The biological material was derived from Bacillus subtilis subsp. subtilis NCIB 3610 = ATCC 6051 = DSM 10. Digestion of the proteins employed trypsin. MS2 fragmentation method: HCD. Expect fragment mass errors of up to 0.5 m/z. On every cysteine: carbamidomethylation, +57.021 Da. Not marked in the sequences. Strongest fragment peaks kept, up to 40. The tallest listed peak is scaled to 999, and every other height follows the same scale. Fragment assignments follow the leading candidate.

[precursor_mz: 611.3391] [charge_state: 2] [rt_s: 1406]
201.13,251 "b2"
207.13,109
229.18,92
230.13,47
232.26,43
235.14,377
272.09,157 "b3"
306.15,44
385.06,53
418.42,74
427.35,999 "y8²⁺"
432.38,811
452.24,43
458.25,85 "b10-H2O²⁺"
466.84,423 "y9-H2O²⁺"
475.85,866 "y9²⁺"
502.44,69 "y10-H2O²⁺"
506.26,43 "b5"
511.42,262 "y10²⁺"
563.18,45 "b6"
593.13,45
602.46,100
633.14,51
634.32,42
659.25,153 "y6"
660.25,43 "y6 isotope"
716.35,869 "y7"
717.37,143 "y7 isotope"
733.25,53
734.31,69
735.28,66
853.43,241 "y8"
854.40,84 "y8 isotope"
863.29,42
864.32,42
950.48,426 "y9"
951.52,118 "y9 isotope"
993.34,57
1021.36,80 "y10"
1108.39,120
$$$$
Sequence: SLAPHGGTLVNR
P(correct): 0.99
Elemental formula: C52H88N18O16
Calculated mass: 1220.6626 Da
Mass error: +0.9 ppm
Matched intensity: 69%
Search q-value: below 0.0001
Source protein: Sulfate adenylyltransferase (sat, O34764)
Observed mass: 1220.664 Da